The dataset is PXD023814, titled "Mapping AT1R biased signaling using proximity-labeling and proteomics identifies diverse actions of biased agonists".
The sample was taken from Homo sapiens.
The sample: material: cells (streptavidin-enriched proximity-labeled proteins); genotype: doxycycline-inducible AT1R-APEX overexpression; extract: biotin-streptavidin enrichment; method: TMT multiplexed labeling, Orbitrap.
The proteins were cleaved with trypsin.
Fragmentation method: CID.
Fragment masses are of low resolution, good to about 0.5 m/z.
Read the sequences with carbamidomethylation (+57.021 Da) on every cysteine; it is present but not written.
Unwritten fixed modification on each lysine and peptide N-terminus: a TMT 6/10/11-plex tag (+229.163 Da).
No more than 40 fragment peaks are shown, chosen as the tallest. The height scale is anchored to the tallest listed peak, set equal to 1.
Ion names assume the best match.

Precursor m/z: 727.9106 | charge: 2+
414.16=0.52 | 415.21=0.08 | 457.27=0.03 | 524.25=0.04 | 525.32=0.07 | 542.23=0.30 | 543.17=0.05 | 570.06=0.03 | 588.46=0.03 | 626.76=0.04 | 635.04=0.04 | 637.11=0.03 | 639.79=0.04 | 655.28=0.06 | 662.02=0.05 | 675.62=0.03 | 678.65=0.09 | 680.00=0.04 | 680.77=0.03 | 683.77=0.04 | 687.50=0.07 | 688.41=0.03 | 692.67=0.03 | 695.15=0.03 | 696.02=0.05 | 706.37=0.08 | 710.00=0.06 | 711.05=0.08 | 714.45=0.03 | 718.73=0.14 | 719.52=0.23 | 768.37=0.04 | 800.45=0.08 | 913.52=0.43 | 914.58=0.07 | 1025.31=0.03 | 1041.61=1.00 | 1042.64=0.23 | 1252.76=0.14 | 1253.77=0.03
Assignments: 414.16 [y4], 415.21 [y4 13C], 524.25 [y5-H2O], 542.23 [y5], 543.17 [y5 13C], 655.28 [y6], 687.50 [b4], 688.41 [b4 13C], 718.73 [p-H2O 2+], 768.37 [y7], 800.45 [b5], 913.52 [b6], 914.58 [b6 13C], 1041.61 [b7], 1042.64 [b7 13C], 1252.76 [b9], 1253.77 [b9 13C]
Top candidate: QTEVLLQPNPS (prob. 99%)
Chemical formula: C61[13C]4H108N15[15N]O21
Explained intensity: 73%
Bond coverage: 5 of 10
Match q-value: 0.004
Source protein: Endophilin-B2 (SH3GLB2, Q9NR46)
Protein's organism: Homo sapiens
Cleavage: one end was not made by the enzyme